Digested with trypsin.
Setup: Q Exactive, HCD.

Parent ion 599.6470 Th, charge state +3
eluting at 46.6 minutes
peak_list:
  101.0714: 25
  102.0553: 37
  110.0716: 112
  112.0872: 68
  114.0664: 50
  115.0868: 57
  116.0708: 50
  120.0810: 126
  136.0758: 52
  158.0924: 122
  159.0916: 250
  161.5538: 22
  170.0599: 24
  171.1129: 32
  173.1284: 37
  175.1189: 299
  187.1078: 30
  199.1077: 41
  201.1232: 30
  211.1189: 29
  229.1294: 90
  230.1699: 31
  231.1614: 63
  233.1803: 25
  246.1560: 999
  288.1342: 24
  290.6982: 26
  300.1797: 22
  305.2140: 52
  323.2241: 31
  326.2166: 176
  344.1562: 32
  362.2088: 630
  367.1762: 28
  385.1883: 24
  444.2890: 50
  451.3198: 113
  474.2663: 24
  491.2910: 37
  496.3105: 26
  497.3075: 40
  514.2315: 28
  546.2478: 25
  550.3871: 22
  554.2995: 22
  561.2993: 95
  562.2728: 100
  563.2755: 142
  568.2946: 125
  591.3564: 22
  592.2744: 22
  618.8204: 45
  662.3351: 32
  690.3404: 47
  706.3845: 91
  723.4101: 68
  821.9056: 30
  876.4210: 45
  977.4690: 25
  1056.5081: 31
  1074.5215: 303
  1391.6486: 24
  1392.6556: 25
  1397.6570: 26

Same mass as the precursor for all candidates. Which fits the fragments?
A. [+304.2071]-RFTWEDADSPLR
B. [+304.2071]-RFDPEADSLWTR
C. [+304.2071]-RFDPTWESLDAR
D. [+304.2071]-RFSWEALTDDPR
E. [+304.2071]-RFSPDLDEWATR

C, namely [+304.2071]-RFDPTWESLDAR. Matches (b and y ions) = 2 for A, 7 for B, 14 for C, 2 for D and 3 for E.

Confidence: 99%
Matched peaks: 246.16 (y2); 362.21 (b3++); 1074.52 (y9); 175.12 (y1); 159.09 (immonium W); 120.08 (immonium F); 158.09 (y1-NH3); 561.30 (y5); 706.38 (b3-NH3); 229.13 (y2-NH3); 112.09 (immonium R-NH3); 723.41 (b3); 231.16 (b1++); 305.21 (whole tag); 690.34 (y6); 618.82 (b7++); 876.42 (y7); 199.11 (internal PT); 173.13 (internal SL-CO); 102.06 (immonium E); 344.16 (y3-NH3); 662.34 (b8++); 171.11 (internal PT-CO); 1056.51 (y9-H2O); 201.12 (internal SL); 514.23 (internal PTWE); 367.18 (internal PTW-H2O); 977.47 (y8); 474.27 (y4); 385.19 (internal PTW); 288.13 (internal TW); 554.30 (b6++); 591.36 (b2-NH3)